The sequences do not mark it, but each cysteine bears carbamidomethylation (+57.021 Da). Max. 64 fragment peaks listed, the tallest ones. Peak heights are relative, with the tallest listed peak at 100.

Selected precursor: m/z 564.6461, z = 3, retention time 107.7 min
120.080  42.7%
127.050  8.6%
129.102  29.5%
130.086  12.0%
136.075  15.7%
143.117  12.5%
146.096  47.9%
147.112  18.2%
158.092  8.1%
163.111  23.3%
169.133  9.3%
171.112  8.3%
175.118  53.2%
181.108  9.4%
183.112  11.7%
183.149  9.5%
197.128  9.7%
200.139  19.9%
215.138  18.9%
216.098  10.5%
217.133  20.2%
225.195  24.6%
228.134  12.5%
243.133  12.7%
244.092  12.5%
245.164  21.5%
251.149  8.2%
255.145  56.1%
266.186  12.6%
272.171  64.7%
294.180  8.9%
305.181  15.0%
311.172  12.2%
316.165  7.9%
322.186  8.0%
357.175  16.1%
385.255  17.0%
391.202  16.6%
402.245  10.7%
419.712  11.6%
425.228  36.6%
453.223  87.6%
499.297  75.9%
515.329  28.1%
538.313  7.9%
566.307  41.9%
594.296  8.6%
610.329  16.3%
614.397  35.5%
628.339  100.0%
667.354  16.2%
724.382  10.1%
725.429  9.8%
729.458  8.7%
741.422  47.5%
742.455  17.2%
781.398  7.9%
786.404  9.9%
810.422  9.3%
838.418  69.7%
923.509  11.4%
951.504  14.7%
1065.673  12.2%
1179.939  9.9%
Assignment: (+26)-AFAHITGGGLLENIPR
Probability: 85%
Also possible: something unlisted 15%
Theoretical neutral mass: 1690.9155 Da | Share of listed intensity explained: 69% | Cleavages seen: 13 of 15 | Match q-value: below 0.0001
Matched peaks:
120.080 imm. F
143.117 internal-GL-CO
158.092 y1-NH3
171.112 internal-GL
175.118 y1
197.128 internal-IT-H2O
200.139 internal-NI-CO
215.138 internal-IT
216.098 internal-TGG
217.133 a2
228.134 internal-NI
243.133 internal-LE
244.092 internal-EN
251.149 internal-HI
255.145 y2-NH3
272.171 y2
316.165 b3
322.186 internal-AHI
357.175 internal-LEN
385.255 y3
391.202 b8 2+
419.712 b9 2+
425.228 a4
453.223 b4
499.297 y4
538.313 a5
566.307 b5
610.329 y5-H2O
628.339 y5
667.354 b6
724.382 b7
741.422 y6
781.398 b8
810.422 a9
838.418 b9
923.509 a10
951.504 b10

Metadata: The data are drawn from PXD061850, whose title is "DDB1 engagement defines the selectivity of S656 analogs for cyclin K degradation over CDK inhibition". Sample from Homo sapiens. Conditions of this sample: strain: OCI-AML5; material: cells. The peptides come from proteins digested with trypsin. Data were collected with HCD fragmentation on Q Exactive HF.